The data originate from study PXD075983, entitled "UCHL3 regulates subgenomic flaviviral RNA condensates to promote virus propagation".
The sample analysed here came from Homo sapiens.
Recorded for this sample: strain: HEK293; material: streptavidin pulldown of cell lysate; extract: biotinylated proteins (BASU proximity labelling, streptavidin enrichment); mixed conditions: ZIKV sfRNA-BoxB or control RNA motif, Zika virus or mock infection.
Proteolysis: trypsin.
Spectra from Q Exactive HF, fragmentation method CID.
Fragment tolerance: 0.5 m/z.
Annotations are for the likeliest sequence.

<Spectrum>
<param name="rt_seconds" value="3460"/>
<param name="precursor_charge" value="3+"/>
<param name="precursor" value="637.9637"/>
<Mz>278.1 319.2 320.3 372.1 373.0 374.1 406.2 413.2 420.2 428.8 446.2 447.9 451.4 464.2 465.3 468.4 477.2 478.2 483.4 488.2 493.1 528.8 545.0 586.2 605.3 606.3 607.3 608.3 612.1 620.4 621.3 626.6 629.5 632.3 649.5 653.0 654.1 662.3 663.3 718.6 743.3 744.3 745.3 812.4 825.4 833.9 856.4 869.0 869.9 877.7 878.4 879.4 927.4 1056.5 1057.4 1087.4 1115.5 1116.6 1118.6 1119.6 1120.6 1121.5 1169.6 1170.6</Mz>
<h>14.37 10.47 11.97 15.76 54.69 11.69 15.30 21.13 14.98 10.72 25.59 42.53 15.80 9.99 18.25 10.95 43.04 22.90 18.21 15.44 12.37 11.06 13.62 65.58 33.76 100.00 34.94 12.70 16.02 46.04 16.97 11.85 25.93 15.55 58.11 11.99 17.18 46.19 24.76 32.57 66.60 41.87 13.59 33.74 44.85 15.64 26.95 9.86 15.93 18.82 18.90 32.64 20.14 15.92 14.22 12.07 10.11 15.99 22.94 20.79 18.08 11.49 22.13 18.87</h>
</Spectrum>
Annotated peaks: 406.2 y3; 477.2 y4; 606.3 y5; 743.3 y6; 856.4 y7; 428.8 y7++; 927.4 y8; 464.2 y8++; 1087.4 y9; 420.2 b1; 605.3 b3; 662.3 b4; 825.4 b5; 1056.5 b7; 528.8 b7++; 1169.6 b8; 718.6 b10++; 833.9 b12++; 654.1 b9++ or y11++; 632.3 precursor-H2O+++; 607.3 y5 M+1; 663.3 b4 M+1; 744.3 y6 M+1; 1170.6 b8 M+1
Assignment: (tmtpro)-DNAGYC(cam)ALHEAC(cam)AR [99%]
Modified residues: a TMTpro tag on the N-terminus, carbamidomethylation on C6 and carbamidomethylation on C12
Precursor mass error: +0.2 ppm
Bonds covered: 11 of 13
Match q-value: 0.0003
Observed mass: 1910.869 Da